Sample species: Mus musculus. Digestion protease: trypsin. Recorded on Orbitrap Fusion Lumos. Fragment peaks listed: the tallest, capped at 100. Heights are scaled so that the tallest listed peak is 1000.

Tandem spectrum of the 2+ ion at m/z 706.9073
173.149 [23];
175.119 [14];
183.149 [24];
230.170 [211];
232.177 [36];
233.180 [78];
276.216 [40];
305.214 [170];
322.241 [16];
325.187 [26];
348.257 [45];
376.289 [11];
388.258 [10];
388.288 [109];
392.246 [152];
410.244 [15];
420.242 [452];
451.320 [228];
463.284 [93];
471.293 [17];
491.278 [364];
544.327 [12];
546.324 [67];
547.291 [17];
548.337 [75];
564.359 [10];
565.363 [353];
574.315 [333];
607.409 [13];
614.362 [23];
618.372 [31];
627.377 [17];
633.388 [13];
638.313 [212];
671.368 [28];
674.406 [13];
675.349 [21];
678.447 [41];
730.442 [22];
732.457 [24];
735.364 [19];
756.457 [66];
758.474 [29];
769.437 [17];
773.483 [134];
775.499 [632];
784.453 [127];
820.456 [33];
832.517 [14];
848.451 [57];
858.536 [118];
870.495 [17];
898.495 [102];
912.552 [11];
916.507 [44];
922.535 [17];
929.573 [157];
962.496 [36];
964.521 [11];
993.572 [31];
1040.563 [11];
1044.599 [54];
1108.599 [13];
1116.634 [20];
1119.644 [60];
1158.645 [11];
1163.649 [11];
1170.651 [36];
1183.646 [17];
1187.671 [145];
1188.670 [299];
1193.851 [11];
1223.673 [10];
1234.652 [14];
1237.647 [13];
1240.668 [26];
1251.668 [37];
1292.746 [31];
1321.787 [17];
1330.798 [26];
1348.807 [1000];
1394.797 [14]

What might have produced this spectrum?
(tmtpro)-DAM(ox)PINK(tmtpro)
Certainty: 0.99

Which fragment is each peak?
whole tag 305.214
internal PIN 325.187
a1 392.246
b1 420.242
y1 451.320
a2 463.284
b2 491.278
y2-NH3 548.337
y2 565.363
b3-CH4SO 574.315
b3 638.313
b4-CH4SO 671.368
y3 678.447
b4 735.364
y4-NH3 758.474
y4 775.499
b5-CH4SO 784.453
a5 820.456
b5 848.451
y5-CH4SO 858.536
b6-CH4SO 898.495
y5 922.535
y6-CH4SO 929.573
b6 962.496
y6 993.572

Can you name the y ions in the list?
y1, y2, y3, y4, y5 and y6.

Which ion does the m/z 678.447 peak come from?
The peak at m/z 678.447 is assigned to y3, which represents the last 3 residues (INK), charge 1+.

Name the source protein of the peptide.
ATP-dependent zinc metalloprotease YME1L1 (Yme1l1, O88967), residues 554 to 560.

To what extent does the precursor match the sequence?
Theoretical m/z = 706.9068, thus error = +0.7 ppm.